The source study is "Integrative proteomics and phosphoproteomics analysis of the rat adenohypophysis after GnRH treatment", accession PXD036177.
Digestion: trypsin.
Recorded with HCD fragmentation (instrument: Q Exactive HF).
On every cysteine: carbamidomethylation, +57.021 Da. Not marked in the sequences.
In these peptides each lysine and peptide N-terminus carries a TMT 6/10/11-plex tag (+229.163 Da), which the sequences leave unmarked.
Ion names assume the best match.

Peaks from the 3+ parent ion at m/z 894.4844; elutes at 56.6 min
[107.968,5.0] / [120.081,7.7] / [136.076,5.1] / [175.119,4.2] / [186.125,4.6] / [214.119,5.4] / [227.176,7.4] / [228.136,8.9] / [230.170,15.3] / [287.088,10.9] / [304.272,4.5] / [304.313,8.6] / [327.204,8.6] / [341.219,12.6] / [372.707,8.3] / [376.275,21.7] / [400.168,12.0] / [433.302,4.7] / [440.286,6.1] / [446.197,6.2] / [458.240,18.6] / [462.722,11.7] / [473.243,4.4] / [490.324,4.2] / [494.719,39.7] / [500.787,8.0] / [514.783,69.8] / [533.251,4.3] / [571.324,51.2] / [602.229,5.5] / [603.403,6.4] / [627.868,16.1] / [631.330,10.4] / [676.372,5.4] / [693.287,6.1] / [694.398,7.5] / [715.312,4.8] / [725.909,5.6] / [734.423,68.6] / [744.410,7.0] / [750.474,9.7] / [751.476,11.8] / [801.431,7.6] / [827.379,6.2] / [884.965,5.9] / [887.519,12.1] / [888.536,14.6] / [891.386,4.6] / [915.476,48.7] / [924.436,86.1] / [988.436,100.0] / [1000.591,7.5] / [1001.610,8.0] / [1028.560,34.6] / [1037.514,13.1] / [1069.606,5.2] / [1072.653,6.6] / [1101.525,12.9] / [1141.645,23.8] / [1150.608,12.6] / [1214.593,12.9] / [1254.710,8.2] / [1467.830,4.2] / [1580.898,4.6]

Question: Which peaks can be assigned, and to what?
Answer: 175.119 -> y1 | 533.251 -> y4 | 891.386 -> y7 | 446.197 -> y7++ | 988.436 -> y8 | 494.719 -> y8++ | 1101.525 -> y9 | 1214.593 -> y10 | 631.330 -> b4 | 744.410 -> b5 | 801.431 -> b6 | 915.476 -> b7 | 1028.560 -> b8 | 1141.645 -> b9 | 1254.710 -> b10 | 1467.830 -> b12 | 1580.898 -> b13 | 924.436 -> y8-CH4SO | 462.722 -> y8-CH4SO++ | 1150.608 -> y10-CH4SO | 327.204 -> int. LNV | 341.219 -> int. NIL | 440.286 -> int. LLNV | 230.170 -> intact tag

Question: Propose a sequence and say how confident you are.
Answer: ADTNLGNILLNVLIPPNM(ox)PCTR
Confidence: 99%
Close rivals: nothing close